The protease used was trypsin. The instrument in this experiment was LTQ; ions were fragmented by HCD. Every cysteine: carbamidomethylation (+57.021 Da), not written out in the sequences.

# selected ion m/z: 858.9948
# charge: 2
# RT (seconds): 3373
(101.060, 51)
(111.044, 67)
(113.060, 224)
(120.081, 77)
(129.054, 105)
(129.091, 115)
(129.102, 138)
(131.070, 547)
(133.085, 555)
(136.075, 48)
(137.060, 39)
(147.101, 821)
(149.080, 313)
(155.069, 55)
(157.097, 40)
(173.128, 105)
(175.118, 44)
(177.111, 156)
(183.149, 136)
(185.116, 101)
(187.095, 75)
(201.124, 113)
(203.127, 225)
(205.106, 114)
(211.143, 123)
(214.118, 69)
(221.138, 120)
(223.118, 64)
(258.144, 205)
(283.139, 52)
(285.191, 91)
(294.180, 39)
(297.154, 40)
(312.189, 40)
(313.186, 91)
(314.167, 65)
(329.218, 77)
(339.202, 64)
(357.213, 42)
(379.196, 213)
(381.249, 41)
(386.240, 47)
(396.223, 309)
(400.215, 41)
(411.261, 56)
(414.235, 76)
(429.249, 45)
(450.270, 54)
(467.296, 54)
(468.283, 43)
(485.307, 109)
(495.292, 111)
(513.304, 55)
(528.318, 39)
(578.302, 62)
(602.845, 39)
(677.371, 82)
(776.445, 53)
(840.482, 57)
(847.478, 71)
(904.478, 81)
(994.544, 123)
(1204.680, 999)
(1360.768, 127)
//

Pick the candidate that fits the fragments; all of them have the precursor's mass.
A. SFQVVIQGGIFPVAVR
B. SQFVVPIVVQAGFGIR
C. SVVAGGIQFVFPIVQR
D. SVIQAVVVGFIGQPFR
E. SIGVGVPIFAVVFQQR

E

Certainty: confident
Assignments: F immonium 120.08, a2 173.13, y1 175.12, b2 201.12, int GVG 214.12, b3 258.14, int GVGV 313.19, a4 329.22, b4-H2O 339.20, b4 357.21, a5 386.24, b5-H2O 396.22, b5 414.24, int PIFA 429.25, a6 485.31, b6-H2O 495.29, b6 513.30, int PIFAV 528.32, y4 578.30, y10++ 602.85, y5 677.37, y6 776.45, y7 847.48, y8 994.54, y10 1204.68, y12 1360.77